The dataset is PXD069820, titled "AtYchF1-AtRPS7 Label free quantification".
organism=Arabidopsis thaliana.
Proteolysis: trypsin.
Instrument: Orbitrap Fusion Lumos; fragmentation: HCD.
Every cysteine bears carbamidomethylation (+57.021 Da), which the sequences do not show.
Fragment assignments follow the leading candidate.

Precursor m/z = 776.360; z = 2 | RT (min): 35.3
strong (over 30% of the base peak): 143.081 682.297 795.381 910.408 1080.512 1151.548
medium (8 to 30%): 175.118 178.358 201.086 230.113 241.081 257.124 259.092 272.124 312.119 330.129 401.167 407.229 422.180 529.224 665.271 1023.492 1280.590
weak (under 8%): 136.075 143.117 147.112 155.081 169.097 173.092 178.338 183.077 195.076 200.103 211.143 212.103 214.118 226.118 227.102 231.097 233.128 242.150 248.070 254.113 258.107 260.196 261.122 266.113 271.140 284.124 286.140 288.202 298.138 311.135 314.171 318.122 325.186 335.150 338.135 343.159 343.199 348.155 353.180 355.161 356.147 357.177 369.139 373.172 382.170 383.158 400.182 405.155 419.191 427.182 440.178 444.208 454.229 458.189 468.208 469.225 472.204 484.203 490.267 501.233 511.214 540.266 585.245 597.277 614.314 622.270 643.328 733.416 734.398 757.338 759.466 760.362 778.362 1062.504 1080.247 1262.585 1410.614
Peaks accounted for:
175.118	y1
335.150	y2
422.180	y3
585.245	y4
682.297	y5
795.381	y6
910.408	y7
1023.492	y8
1080.512	y9
1151.548	y10
1280.590	y11
143.081	b2
272.124	b3
401.167	b4
472.204	b5
529.224	b6
757.338	b8
318.122	y2-NH3
405.155	y3-NH3
665.271	y5-NH3
778.362	y6-NH3
1062.504	y9-H2O
1262.585	y11-H2O
254.113	b3-H2O
383.158	b4-H2O
511.214	b6-H2O
373.172	a4
444.208	a5
501.233	a6
173.092	internal-AE-CO
183.077	internal-AE-H2O
201.086	internal-AE
211.143	internal-LP
231.097	internal-EE-CO
233.128	internal-PY-CO
241.081	internal-EE-H2O
242.150	internal-AGI
248.070	internal-SC
258.107	internal-EAG
259.092	internal-EE
261.122	internal-PY
286.140	internal-GID
312.119	internal-AEE-H2O
330.129	internal-AEE
348.155	internal-PYS
357.177	internal-AGID
136.075	Imm-Y
Peptide: AAEEAGIDLPYSCR
Confidence: about even
Next best: AAEEAGLDLPYSCR (about even)